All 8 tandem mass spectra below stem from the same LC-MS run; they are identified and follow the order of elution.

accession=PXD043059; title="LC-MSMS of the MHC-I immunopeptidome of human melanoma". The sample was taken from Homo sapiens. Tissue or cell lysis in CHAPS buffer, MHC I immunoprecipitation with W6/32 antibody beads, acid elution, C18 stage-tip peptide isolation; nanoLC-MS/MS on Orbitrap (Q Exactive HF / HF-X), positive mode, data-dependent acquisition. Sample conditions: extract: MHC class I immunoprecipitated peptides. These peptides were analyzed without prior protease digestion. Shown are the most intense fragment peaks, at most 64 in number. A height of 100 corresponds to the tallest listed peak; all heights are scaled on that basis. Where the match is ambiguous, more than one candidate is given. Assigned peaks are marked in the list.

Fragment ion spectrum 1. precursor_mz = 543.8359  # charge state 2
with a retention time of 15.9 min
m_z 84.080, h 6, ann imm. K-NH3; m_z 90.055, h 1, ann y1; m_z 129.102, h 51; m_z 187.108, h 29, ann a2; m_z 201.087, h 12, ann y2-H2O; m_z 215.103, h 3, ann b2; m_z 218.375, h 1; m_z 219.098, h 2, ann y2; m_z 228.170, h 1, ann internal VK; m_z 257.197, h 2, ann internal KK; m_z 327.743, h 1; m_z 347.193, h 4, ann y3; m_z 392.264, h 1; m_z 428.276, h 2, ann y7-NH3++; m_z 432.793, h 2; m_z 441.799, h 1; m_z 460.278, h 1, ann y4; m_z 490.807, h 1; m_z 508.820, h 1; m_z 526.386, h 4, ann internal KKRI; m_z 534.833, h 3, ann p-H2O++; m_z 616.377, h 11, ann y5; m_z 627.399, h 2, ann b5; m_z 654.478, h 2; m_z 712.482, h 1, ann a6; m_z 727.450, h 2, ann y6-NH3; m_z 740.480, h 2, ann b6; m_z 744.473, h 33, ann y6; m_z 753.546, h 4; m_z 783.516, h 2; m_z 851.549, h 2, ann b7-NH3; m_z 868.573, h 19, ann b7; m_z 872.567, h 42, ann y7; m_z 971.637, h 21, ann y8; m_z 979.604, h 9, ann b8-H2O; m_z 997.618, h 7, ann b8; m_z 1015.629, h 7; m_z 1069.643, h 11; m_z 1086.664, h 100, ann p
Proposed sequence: DVKKRIKEA [99%]

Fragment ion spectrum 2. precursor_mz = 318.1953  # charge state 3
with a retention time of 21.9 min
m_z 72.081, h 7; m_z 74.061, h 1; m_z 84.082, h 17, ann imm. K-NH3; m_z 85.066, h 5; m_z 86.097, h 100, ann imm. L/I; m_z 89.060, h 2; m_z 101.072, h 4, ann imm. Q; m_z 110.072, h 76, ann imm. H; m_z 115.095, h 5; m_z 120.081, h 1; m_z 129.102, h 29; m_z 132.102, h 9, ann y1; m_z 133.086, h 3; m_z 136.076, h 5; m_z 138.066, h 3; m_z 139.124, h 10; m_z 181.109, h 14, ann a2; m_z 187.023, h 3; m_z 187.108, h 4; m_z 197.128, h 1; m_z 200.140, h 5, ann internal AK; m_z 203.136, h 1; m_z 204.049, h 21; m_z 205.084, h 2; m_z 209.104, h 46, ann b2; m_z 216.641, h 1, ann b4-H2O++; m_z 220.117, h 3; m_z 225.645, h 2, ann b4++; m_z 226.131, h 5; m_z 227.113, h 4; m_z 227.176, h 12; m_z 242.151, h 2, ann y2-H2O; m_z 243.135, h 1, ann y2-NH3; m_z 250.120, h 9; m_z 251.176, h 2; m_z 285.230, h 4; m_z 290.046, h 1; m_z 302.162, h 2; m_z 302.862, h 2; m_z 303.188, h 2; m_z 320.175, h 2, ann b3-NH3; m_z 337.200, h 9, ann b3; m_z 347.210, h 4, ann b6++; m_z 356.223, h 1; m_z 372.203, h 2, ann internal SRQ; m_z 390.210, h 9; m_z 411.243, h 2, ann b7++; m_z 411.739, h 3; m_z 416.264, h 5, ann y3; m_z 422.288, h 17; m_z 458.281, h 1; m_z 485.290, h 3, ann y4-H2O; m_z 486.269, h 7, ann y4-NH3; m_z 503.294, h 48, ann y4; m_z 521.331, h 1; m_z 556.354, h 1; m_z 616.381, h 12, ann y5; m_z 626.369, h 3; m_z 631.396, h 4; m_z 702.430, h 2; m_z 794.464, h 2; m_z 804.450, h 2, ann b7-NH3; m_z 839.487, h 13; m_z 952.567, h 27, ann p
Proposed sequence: HAKLSRQL [99%]

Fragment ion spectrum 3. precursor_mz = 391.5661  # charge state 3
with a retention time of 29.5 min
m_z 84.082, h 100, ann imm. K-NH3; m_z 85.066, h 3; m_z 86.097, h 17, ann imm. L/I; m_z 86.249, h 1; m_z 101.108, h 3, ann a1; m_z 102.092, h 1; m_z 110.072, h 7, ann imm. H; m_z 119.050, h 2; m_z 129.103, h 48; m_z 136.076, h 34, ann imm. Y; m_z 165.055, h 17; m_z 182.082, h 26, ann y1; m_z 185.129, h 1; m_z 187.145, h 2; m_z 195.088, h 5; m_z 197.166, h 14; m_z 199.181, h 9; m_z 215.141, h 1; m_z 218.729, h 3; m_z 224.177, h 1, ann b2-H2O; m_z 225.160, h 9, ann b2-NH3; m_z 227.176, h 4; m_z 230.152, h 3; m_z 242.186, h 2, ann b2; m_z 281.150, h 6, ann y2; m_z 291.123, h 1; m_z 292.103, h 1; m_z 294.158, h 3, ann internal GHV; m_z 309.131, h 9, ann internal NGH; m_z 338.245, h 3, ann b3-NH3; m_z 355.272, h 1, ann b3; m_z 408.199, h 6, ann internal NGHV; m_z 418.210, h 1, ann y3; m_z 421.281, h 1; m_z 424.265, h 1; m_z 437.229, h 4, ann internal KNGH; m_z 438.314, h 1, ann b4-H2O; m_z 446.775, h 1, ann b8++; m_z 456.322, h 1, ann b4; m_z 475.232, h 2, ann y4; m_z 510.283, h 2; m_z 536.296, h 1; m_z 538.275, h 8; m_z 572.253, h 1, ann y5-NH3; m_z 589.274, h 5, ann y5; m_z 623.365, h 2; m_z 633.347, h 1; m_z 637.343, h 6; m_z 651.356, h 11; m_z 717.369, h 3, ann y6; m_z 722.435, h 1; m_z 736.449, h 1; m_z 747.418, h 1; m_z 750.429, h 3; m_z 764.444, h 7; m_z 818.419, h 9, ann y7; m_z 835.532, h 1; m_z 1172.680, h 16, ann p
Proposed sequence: KLLTKNGHVY [99%]

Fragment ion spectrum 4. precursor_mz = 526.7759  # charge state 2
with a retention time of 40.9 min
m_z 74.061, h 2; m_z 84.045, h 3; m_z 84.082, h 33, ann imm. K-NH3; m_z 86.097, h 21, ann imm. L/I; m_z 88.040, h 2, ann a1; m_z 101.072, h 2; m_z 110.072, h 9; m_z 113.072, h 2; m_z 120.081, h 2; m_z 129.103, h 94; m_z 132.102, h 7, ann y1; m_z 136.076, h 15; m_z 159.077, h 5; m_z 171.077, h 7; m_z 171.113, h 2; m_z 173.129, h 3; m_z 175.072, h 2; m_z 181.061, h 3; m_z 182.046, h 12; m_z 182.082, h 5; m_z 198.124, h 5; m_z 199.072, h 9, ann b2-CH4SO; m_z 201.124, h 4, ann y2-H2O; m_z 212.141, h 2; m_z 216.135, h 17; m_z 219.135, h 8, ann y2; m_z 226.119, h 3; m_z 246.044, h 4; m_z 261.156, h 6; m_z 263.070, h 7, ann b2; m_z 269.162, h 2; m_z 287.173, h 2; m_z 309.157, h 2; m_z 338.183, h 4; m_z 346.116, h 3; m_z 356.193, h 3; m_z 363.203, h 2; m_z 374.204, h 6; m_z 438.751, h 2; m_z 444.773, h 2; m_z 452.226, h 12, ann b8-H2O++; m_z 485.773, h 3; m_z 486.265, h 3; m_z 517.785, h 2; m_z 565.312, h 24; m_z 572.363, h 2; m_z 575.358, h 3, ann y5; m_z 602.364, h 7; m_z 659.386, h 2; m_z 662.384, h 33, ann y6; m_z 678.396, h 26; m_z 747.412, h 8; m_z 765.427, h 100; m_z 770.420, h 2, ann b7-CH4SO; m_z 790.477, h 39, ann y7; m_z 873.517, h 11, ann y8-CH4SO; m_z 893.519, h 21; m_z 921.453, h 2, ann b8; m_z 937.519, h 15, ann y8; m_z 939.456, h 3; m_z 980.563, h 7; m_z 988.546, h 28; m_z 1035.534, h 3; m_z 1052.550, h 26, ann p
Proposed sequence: DM(ox)KSRLSSL [99%]
Apparently also in the isolation window: ASKSLLNRY, 2+, precursor 526.30. Ions: b2 = 159.077, y1 = 182.082, b3 = 287.173, y2 = 338.183, b4 = 374.204, y4 = 565.312, y5 = 678.396, y6 = 765.427, y7 = 893.519

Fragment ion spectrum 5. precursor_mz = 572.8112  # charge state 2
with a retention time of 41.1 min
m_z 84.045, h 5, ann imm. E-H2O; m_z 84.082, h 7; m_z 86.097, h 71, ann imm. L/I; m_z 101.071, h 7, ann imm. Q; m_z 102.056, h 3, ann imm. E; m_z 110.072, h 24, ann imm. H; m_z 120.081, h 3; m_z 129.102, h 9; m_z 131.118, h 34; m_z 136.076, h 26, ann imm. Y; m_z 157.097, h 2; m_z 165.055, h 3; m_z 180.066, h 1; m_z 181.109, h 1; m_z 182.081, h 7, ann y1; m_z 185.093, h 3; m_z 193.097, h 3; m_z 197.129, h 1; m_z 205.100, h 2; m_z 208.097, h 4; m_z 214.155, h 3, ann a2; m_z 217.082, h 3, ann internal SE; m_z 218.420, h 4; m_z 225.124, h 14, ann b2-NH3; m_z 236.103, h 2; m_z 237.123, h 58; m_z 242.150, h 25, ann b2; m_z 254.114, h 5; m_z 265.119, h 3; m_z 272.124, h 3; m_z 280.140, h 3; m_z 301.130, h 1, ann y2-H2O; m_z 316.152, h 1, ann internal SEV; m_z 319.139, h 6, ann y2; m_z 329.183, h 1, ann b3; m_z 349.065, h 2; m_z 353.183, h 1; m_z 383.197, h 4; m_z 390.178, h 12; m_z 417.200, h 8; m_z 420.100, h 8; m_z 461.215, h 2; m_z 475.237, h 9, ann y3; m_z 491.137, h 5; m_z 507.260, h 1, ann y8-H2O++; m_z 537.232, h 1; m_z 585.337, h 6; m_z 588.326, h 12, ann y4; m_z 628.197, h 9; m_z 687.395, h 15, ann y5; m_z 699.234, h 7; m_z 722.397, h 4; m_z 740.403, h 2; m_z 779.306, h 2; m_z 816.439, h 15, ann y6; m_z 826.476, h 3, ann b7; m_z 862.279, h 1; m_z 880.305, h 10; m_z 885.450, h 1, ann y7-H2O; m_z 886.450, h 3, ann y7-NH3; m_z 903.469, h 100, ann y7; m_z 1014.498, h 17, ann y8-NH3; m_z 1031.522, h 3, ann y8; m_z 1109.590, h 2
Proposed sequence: LQSEVIRHY [99%]

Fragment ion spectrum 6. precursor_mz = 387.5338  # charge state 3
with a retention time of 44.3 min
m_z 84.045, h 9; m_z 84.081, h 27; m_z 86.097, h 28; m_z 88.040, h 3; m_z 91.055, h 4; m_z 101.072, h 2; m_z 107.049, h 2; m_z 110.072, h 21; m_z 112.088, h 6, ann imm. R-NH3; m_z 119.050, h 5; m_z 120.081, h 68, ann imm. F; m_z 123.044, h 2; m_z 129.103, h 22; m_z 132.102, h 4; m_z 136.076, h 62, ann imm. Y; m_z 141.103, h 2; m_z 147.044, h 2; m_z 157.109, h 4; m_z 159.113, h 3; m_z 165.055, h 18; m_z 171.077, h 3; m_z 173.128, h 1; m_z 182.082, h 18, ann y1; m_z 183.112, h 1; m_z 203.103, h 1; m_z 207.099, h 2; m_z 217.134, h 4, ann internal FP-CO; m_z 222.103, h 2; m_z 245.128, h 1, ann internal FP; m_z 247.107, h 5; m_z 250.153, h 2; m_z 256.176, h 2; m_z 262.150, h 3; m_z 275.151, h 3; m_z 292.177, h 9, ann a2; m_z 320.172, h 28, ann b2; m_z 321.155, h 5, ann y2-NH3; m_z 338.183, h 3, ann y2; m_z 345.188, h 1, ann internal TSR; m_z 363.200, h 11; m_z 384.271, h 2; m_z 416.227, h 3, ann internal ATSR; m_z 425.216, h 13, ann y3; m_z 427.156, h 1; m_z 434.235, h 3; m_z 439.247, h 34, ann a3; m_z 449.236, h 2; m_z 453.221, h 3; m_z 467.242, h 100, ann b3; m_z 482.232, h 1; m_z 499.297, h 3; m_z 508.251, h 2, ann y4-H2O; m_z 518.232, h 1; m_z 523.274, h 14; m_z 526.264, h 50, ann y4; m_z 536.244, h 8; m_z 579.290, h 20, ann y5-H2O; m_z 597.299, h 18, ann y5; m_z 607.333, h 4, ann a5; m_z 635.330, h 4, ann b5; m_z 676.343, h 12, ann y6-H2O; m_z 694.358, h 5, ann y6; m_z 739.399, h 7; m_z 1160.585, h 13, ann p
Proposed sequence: RYFPATSRY [99%]

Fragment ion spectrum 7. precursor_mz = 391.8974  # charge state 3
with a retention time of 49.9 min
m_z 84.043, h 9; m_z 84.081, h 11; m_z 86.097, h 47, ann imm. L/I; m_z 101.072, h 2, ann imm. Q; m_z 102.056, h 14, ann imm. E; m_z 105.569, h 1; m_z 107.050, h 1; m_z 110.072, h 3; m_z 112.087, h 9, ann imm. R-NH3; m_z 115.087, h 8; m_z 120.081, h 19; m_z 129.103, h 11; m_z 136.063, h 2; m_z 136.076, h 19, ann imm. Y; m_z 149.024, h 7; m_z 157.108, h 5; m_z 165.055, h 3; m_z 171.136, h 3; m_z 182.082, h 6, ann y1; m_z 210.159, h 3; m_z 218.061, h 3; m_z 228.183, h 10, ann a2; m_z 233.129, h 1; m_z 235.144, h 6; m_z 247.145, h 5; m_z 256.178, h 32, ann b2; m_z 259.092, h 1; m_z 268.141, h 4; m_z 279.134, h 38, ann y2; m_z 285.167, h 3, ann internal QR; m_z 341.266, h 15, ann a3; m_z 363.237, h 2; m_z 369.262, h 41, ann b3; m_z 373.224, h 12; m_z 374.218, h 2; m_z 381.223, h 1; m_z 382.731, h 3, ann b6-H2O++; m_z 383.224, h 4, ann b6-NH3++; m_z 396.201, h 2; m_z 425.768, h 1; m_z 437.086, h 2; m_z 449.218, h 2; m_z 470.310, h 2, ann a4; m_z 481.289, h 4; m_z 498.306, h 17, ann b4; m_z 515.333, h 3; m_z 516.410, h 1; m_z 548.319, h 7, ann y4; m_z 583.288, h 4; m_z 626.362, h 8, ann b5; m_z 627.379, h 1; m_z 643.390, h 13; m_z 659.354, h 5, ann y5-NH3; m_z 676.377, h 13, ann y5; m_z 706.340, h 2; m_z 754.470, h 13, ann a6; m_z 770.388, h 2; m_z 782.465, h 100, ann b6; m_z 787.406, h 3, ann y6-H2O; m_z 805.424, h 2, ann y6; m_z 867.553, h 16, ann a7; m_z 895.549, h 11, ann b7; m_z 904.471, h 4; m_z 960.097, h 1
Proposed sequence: RVIEQRIPY [99%]

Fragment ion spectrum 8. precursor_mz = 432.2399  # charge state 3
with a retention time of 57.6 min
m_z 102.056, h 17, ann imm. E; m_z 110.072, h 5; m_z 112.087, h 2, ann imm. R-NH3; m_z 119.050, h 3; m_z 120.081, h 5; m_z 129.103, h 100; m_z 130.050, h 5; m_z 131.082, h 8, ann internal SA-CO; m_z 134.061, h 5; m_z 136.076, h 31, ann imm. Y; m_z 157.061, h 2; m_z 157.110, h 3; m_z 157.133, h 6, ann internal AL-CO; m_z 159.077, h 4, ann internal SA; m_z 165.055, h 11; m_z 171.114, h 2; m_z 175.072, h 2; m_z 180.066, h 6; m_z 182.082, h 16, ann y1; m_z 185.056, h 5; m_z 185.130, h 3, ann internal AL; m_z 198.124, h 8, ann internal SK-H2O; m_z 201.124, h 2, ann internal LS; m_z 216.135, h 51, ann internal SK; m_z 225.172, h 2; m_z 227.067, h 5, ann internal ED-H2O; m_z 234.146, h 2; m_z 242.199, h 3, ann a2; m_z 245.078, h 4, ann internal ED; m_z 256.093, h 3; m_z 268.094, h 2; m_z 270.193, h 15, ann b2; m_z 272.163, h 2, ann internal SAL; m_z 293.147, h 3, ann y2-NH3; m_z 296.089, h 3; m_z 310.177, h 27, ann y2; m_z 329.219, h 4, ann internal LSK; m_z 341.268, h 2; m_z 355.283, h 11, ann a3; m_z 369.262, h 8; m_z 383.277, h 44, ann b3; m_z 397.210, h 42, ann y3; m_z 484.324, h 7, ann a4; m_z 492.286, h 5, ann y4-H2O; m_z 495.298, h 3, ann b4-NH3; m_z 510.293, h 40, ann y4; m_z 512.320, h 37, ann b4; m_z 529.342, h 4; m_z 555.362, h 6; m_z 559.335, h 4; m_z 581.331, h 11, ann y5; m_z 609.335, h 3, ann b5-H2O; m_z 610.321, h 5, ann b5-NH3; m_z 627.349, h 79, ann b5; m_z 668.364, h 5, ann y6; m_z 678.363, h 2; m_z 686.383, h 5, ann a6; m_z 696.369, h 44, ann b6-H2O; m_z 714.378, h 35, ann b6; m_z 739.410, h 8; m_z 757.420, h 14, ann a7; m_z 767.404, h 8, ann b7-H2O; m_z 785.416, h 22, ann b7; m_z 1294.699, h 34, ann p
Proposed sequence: RLLEDSALSKY [99%]